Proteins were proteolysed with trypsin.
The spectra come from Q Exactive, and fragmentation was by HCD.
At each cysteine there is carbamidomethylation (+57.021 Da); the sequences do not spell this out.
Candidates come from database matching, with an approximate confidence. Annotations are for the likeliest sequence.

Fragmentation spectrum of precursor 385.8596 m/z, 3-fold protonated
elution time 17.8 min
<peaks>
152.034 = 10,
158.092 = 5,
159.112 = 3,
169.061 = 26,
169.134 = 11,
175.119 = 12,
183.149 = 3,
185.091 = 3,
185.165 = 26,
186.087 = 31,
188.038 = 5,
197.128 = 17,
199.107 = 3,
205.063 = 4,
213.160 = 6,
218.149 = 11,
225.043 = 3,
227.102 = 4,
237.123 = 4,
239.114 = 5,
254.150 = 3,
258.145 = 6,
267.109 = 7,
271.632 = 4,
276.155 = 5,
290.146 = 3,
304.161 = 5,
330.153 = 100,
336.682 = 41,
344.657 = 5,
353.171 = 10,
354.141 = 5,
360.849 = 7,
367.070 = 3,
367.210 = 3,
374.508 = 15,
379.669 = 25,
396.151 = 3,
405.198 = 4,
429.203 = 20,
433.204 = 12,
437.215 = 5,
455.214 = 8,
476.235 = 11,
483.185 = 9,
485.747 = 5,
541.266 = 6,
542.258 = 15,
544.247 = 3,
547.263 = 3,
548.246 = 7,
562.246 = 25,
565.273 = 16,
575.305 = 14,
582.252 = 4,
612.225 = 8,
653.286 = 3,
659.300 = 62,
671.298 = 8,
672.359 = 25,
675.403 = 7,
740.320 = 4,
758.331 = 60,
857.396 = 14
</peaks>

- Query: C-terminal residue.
  Lysine (K)

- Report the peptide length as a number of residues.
  A total of 10 residues.

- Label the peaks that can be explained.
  {"y_2 +EK": 276.155, "y_3 +E": 405.198, "y_4 +H": 542.258, "y_4++": 271.632, "y_5 +E": 671.298, "y_6 +S": 758.331, "y_6++": 379.669, "y_7 +V": 857.396, "y_7++": 429.203, "y_8++ +I": 485.747, "b_2 +GQ": 186.087, "y_2-H2O": 258.145, "y_5-H2O": 653.286, "y_6-H2O": 740.320, "y_9-NH3++": 541.266, "b_2-NH3": 169.061, "a_2": 158.092, "int SEH": 354.141, "int EHE": 396.151, "int SEHE": 483.185}

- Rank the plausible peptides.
  GQIVSEHEEK
Est. probability: 99%
Not ruled out: -